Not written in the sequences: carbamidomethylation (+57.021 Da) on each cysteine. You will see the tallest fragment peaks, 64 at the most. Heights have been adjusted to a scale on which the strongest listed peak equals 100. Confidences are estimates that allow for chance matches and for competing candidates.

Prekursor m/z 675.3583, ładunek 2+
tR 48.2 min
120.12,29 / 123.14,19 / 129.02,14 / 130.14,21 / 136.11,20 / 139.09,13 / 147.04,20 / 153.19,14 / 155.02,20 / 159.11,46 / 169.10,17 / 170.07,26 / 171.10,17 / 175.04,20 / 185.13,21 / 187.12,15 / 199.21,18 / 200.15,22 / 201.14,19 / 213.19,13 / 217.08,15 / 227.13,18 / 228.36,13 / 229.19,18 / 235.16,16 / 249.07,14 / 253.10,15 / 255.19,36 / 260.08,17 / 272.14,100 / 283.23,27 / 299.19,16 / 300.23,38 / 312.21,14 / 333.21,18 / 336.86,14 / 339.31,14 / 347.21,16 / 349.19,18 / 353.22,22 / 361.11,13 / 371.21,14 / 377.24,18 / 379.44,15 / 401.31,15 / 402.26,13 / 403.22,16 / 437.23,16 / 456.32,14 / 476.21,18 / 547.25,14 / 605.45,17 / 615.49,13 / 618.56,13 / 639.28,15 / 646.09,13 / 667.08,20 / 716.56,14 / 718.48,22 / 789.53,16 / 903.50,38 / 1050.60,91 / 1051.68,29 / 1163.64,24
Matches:
* WLFNALESEIK, probability 99%
Molecular formula: C64H96N14O18 | Theoretical neutral mass: 1348.7027 Da | Bond coverage: 8 of 10 | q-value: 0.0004 | Protein match: 1-deoxy-D-xylulose 5-phosphate reductoisomerase (dxr, P57329) | Residues: 237-247 | Observed mass: 1348.702 Da | Residues whose order the peaks leave open: S8-I10
Ion assignments:
120.12,29 "Imm-F" / 123.14,19 "?" / 129.02,14 "?" / 130.14,21 "y1-NH3" / 136.11,20 "?" / 139.09,13 "?" / 147.04,20 "y1" / 153.19,14 "?" / 155.02,20 "?" / 159.11,46 "?" / 169.10,17 "?" / 170.07,26 "?" / 171.10,17 "?" / 175.04,20 "?" / 185.13,21 "?" / 187.12,15 "?" / 199.21,18 "?" / 200.15,22 "?" / 201.14,19 "?" / 213.19,13 "?" / 217.08,15 "?" / 227.13,18 "?" / 228.36,13 "?" / 229.19,18 "?" / 235.16,16 "?" / 249.07,14 "?" / 253.10,15 "?" / 255.19,36 "?" / 260.08,17 "?" / 272.14,100 "a2" / 283.23,27 "?" / 299.19,16 "?" / 300.23,38 "b2" / 312.21,14 "?" / 333.21,18 "?" / 336.86,14 "?" / 339.31,14 "?" / 347.21,16 "?" / 349.19,18 "?" / 353.22,22 "?" / 361.11,13 "?" / 371.21,14 "?" / 377.24,18 "?" / 379.44,15 "?" / 401.31,15 "?" / 402.26,13 "?" / 403.22,16 "?" / 437.23,16 "?" / 456.32,14 "?" / 476.21,18 "y4" / 547.25,14 "?" / 605.45,17 "y5" / 615.49,13 "?" / 618.56,13 "?" / 639.28,15 "?" / 646.09,13 "?" / 667.08,20 "?" / 716.56,14 "?" / 718.48,22 "y6" / 789.53,16 "y7" / 903.50,38 "y8" / 1050.60,91 "y9" / 1051.68,29 "y9+i" / 1163.64,24 "y10"

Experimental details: Derived from Buchnera aphidicola str. APS (Acyrthosiphon pisum). Tests a procedure to isolate flagellum basal body complexes from the membrane of the aphid endosymbiont Buchnera aphidicola. Samples were taken at five successive purification steps (lysate, pH 10, first spin, third spin, final pellet) and analysed by proteomics to follow the enrichment of flagellum-related proteins. Sample conditions: strain: APS (symbiont of Acyrthosiphon pisum); material: Buchnera cells isolated from pea aphids; host: Acyrthosiphon pisum line LSR1, 4th instar. Proteins were proteolysed with trypsin. Measured on Orbitrap Fusion. Low-resolution MS/MS; allow 0.5 m/z on fragment masses.